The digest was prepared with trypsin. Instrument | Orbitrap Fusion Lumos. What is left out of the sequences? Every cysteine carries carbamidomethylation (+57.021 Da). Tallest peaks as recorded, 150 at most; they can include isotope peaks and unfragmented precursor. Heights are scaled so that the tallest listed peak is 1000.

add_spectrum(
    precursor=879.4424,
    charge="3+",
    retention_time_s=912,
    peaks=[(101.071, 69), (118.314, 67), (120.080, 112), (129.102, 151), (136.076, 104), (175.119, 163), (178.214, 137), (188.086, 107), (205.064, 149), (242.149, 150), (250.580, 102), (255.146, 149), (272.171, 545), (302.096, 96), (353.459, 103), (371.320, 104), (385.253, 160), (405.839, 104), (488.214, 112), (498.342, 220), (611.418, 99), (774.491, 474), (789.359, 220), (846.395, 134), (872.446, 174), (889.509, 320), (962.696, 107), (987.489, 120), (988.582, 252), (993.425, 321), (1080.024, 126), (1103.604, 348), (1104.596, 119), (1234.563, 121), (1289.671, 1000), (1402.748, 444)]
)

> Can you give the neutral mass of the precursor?
The value is 2635.305 Da, the product of (m/z − 1.00728) and 3.

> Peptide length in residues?
Number of residues: 23.

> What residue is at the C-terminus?
Residue: arginine (R).

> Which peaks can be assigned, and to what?
101.071 = imm. Q, 136.076 = imm. Y, 175.119 = y1, 205.064 = int GM[Oxidation], 242.149 = int LQ, 255.146 = y2-NH3, 272.171 = y2, 302.096 = int GED, 385.253 = y3, 488.214 = b9-H2O²⁺, 498.342 = y4, 611.418 = y5, 774.491 = y6, 789.359 = b7, 846.395 = b8, 889.509 = y7, 988.582 = y8, 993.425 = b9, 1103.604 = y9, 1234.563 = b11, 1289.671 = y11, 1402.748 = y12

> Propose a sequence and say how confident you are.
KEEDSTVGM[Oxidation]LQIGEDVDYLLIPR
Probability: 99%

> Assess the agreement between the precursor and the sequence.
With a calculated m/z of 879.4423, the error comes to +0.1 ppm.

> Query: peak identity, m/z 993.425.
It is b9 at m/z 993.425: the first 9 residues (KEEDSTVGM), charge 1+.